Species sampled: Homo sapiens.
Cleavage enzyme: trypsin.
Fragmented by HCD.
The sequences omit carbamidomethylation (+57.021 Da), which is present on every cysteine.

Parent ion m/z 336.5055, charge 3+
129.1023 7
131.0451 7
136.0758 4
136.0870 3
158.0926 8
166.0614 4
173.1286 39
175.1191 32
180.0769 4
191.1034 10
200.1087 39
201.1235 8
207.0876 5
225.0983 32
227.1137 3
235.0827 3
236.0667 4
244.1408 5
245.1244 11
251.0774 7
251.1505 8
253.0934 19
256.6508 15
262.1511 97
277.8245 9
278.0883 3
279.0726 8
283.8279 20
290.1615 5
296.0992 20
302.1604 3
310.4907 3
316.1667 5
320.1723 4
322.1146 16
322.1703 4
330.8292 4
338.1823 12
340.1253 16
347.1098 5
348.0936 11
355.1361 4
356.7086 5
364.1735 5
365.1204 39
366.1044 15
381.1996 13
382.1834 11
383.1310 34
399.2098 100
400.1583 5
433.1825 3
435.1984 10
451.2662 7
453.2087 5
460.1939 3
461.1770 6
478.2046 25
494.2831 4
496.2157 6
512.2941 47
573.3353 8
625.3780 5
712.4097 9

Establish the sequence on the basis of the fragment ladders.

The uncharged mass of the precursor at m/z 336.5055 (3+) is 1006.495 Da.

y series, read from the C-terminus, beginning at water plus a proton (19.018):
y1 175.1191: +156.1013 = R
y2 262.1511: +87.0320 = S
y3 399.2098: +137.0587 = H
y4 512.2941: +113.0843 = L/I
y5 625.3780: +113.0839 = L/I
y6 712.4097: +87.0317 = S
The last y ion falls 295.09 short of MH+, which corresponds to an unread stretch

b fragments, read from the N-terminus, starting with one proton (1.007):
b? 296.0992: +295.0919 = an unread stretch
b? 383.1310: +87.0318 = S
b? 496.2157: +113.0847 = L/I

Sequence with mass gaps: [gap 295.0919]SLLHSR. L stands for leucine or isoleucine, which have the same mass.

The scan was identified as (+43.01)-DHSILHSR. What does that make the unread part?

295.0919 = (+43.01)-DH (calculated 295.092)
The whole peptide comes to 1006.494 Da, against 1006.495 measured.

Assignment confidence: confident
Assigned peaks: a1 (131.05), y1-NH3 (158.09), internal SI-CO (173.13), y1 (175.12), y3-H2O++ (191.10), y3++ (200.11), internal SI (201.12), internal HS-H2O (207.09), internal HS (225.10), y2-H2O (244.14), y2-NH3 (245.12), internal LH (251.15), y4++ (256.65), y2 (262.15), b2-H2O (278.09), y7+++ (283.83), b2 (296.10), internal HSI-H2O (320.17), prec-NH3+++ (330.83), internal HSI (338.18), a3 (355.14), y6++ (356.71), b3-H2O (365.12), y3-H2O (381.20), y3-NH3 (382.18), b3 (383.13), y3 (399.21), internal HSIL (451.27), b4-H2O (478.20), y4-H2O (494.28), b4 (496.22), y4 (512.29), y5 (625.38), y6 (712.41)